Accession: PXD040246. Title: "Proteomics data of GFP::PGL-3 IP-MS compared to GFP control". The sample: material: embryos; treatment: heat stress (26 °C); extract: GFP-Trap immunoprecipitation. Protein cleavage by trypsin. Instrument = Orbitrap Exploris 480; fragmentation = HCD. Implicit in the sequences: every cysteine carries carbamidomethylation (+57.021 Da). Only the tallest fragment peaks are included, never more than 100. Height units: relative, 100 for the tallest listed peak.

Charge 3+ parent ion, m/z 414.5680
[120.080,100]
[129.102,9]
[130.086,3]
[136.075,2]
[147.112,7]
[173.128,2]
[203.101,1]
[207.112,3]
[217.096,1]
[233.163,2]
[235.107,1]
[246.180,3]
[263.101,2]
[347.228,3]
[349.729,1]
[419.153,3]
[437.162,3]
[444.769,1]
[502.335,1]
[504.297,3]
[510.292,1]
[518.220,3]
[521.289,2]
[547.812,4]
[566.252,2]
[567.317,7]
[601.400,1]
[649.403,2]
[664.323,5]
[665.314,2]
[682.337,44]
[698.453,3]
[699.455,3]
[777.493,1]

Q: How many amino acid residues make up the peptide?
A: Number of residues: 10.

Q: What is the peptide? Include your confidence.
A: FSTEKFNLKK, 0.99

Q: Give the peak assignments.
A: {"y1+": 147.112, "y4+": 502.335, "y5+": 649.403, "y6+": 777.493, "y8++": 504.297, "y9++": 547.812, "b2+": 235.107, "y1-H2O+": 129.102, "y1-NH3+": 130.086, "y7-H2O++": 444.769, "b2-H2O+": 217.096, "a2+": 207.112, "immonium F": 120.080}

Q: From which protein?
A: Large ribosomal subunit protein eL28 (rpl-28, Q21930), residues 27 to 36.